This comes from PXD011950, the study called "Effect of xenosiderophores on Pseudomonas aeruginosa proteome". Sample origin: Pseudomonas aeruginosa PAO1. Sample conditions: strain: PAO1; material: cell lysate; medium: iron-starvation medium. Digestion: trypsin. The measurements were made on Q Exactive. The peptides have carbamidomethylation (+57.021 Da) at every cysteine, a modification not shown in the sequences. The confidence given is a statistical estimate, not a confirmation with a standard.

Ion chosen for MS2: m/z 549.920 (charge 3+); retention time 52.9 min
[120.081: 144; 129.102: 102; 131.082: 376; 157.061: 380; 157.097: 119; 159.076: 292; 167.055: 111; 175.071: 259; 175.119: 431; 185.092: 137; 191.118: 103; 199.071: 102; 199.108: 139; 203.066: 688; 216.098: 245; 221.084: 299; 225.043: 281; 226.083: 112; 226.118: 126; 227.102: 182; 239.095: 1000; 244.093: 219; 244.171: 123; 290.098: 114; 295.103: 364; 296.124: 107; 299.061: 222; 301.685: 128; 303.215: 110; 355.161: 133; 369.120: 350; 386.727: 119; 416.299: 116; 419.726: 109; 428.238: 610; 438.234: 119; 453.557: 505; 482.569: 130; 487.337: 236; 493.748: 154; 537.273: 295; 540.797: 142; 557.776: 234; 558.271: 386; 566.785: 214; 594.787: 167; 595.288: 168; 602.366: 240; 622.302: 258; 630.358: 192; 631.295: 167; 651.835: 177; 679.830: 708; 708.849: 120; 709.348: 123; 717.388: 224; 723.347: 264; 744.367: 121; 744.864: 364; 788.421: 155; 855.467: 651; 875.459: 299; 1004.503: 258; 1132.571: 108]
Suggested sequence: SDSPEQESADDALKR - 0.99
Mods: none
Monoisotopic mass: 1646.7384 Da
Share of listed intensity explained: 42%
Backbone bonds with an ion: 12 of 14
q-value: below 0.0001
Order not shown by the fragments: S1-D2, P4-E5
Annotated peaks: [(175.071, "a2"), (175.119, "y1"), (203.066, "b2"), (244.171, "y4²⁺"), (290.098, "b3"), (301.685, "y5²⁺"), (303.215, "y2"), (355.161, "internal PEQ"), (416.299, "y3"), (438.234, "y8²⁺"), (453.557, "y12³⁺"), (482.569, "y13³⁺"), (487.337, "y4"), (493.748, "y9-H2O²⁺"), (557.776, "y10-H2O²⁺"), (558.271, "y10-NH3²⁺"), (566.785, "y10²⁺"), (602.366, "y5"), (622.302, "y11-H2O²⁺"), (679.830, "y12²⁺"), (717.388, "y6"), (723.347, "y13²⁺"), (788.421, "y7"), (875.459, "y8"), (1004.503, "y9"), (1132.571, "y10")]